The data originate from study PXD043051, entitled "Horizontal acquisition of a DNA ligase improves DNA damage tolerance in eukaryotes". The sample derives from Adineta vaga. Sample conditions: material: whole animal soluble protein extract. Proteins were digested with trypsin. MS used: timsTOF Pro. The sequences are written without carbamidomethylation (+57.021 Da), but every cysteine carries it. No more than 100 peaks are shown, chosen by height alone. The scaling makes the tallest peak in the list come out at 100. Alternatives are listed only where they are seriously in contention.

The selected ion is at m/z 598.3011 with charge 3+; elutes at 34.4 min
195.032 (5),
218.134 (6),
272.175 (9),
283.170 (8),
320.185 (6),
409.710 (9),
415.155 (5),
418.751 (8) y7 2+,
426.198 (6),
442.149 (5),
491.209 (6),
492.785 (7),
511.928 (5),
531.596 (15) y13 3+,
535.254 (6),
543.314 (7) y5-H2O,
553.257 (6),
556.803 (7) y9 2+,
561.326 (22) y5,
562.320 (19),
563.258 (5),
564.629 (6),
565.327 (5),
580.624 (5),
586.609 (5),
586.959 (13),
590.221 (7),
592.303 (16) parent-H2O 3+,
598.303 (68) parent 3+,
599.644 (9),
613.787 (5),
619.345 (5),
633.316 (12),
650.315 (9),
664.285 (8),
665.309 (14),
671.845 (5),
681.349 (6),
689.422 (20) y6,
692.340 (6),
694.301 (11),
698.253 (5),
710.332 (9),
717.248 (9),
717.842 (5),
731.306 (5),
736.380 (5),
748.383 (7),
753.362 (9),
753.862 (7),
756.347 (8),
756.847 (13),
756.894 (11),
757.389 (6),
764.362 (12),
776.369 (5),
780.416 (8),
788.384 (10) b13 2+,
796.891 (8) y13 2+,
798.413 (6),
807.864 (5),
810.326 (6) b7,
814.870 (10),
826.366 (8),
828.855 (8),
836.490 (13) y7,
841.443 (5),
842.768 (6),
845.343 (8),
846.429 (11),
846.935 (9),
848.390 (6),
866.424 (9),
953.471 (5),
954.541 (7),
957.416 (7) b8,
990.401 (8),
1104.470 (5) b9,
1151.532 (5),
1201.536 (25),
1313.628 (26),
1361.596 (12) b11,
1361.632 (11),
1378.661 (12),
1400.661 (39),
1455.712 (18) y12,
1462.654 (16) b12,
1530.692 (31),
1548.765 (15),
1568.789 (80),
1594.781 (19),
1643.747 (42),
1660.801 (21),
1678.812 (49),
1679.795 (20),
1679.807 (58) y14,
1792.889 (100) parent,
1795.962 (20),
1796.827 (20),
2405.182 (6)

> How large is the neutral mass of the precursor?
Applying (m/z − 1.00728) × 3 yields 1791.881 Da.

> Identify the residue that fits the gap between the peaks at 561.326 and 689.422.
The spacing comes out at 128.096. That corresponds to lysine (K), residue mass 128.095.

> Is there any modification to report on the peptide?
Nope.

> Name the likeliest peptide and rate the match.
LSHNNDEFFKETLAK [confident]